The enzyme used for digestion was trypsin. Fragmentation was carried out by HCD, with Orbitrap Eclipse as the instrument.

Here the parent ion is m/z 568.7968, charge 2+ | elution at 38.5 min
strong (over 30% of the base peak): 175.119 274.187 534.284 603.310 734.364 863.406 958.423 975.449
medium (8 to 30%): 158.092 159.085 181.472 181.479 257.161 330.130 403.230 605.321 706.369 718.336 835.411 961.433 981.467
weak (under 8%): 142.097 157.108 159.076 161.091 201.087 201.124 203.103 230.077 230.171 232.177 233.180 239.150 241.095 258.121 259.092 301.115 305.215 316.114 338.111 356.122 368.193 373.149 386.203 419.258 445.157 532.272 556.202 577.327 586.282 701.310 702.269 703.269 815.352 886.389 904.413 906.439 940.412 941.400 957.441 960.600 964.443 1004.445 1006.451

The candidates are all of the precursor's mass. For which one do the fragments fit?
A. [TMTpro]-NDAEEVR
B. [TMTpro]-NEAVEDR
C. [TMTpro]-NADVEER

The answer is A.

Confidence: 99%
Interpreted peaks: 157.108 y1-H2O+, 158.092 y1-NH3+, 175.119 y1+, 201.087 int(AE), 257.161 y2-NH3+, 259.092 int(EE), 274.187 y2+, 305.215 cleaved tag, 316.114 int(DAE), 330.130 int(AEE), 386.203 y3-NH3+, 403.230 y3+, 419.258 b1+, 445.157 int(DAEE), 532.272 y4+, 534.284 b2+, 577.327 a3+, 586.282 y5-NH3+, 603.310 y5+, 605.321 b3+, 701.310 y6-NH3+, 706.369 a4+, 718.336 y6+, 734.364 b4+, 835.411 a5+, 863.406 b5+